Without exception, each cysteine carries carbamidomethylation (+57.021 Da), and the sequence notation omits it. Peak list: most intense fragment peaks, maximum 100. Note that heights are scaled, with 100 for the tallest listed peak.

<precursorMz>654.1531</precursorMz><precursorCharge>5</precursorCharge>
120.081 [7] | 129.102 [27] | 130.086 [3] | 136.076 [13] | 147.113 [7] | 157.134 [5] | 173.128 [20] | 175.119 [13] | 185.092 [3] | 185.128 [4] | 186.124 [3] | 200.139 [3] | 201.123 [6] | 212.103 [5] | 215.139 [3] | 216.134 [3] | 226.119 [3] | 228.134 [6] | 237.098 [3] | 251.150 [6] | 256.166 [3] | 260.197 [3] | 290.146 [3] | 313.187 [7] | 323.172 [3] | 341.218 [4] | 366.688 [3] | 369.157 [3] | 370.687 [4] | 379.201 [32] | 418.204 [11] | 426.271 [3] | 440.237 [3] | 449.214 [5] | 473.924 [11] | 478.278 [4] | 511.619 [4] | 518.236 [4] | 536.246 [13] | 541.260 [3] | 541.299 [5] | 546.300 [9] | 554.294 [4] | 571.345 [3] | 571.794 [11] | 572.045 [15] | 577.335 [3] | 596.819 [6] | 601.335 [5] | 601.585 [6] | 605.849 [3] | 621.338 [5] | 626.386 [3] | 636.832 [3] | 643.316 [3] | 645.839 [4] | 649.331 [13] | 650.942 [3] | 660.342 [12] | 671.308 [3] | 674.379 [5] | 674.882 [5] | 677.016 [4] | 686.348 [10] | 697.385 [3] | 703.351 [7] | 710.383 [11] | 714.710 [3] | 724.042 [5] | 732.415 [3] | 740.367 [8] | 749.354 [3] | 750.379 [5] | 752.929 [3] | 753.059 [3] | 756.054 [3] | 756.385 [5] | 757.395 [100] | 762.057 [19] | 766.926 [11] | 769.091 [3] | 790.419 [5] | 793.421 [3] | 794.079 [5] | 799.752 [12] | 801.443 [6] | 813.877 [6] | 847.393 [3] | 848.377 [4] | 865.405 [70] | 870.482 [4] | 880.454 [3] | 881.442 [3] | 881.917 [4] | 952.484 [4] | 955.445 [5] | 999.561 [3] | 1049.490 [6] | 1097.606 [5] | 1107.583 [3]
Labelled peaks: 175.12 y1; 290.15 y2; 418.20 y3; 546.30 y4; 660.34 y5; 757.40 y6; 379.20 y6++; 870.48 y7; 1097.61 y9; 605.85 y10++; 674.38 y11++; 697.39 y18+++; 769.09 y20+++; 801.44 y21+++; 449.21 b3; 536.25 b4; 649.33 b5; 750.38 b6; 865.41 b7; 1049.49 b9; 645.84 b11++; 703.35 b12++; 686.35 b18+++; 724.04 b19+++; 762.06 b20+++; 799.75 b21+++; 643.32 y5-NH3; 740.37 y6-NH3; 370.69 y6-NH3++; 518.24 b4-H2O; 366.69 b6-H2O++; 847.39 b7-H2O; 848.38 b7-NH3; 636.83 b11-H2O++; 621.34 a5; 173.13 int SL-CO; 185.09 int PS; 186.12 int GK; 200.14 int IN-CO; 201.12 int SL; 212.10 int PN; 215.14 int LT; 216.13 int SK; 228.13 int IN; 251.15 int LH; 313.19 int PSK; 341.22 int INL; 426.27 int PSKL; 478.28 int LHIN; 541.30 int PSKLD; 136.08 imm. Y; 674.88 y11++ isotope
Call: RYESLTDPSKLDSGKELHINLIPNKQDR
Confidence: very strong
Mods: none; Formula: C141H232N42O47; Calculated monoisotopic mass: 3265.7055 Da; Error: +7.2 ppm; Cleavages seen: 21 of 27; From protein: Heat shock protein HSP 90-alpha (HSP90AA1, P07900); Residues: 60-87; Order not fixed by the main ion series: R1-E3, S13-L17

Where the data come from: Sample organism: Homo sapiens. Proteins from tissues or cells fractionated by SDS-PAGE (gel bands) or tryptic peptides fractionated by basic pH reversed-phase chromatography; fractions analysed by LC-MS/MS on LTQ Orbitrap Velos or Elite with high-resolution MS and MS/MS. Experimental condition: clinical group: histologically normal; time: fetal; material: liver; extract: basic reversed-phase peptide fractionation; method: basic reversed-phase fractionation, LTQ Orbitrap Elite; fraction: 33. Fragmentation = HCD.